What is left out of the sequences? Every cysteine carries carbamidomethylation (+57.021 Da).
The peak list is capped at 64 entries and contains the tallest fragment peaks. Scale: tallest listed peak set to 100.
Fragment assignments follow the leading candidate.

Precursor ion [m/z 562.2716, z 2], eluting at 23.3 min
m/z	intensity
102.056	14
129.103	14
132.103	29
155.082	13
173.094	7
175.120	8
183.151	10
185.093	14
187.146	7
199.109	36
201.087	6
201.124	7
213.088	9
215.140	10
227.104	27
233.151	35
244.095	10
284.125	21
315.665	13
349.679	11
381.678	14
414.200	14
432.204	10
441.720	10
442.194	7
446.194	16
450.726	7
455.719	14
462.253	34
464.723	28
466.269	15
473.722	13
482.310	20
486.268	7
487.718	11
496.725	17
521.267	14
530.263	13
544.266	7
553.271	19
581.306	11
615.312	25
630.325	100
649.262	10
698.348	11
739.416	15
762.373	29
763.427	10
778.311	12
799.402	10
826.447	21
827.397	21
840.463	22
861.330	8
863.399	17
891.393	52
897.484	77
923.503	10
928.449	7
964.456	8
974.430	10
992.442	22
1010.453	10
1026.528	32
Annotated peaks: 132.103 = y(1); 233.151 = y(2); 1010.453 = y(8); 201.124 = b(2); 486.268 = b(4); 615.312 = b(5); 381.678 = b(6)++; 891.393 = b(7); 992.442 = b(8); 496.725 = b(8)++; 215.140 = y(2)-H2O; 698.348 = b(6)-CH4SO; 827.397 = b(7)-CH4SO; 928.449 = b(8)-CH4SO; 974.430 = b(8)-H2O; 487.718 = b(8)-H2O++; 863.399 = a(7); 964.456 = a(8); 553.271 = p-H2O++; 102.056 = imm E
Leading candidate: ISREEM(+15.99)ETL
Confidence: 99%
Also possible: none in contention
Modifications: oxidation on M6
Calculated mass: 1122.5227 Da
Mass error: +5.3 ppm
Share of listed intensity explained: 30%
Order not fixed by the main ion series: R3-E4

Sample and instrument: Tandem mass spectra were obtained on Orbitrap Fusion ETD by means of HCD fragmentation. Material: synthetic peptides.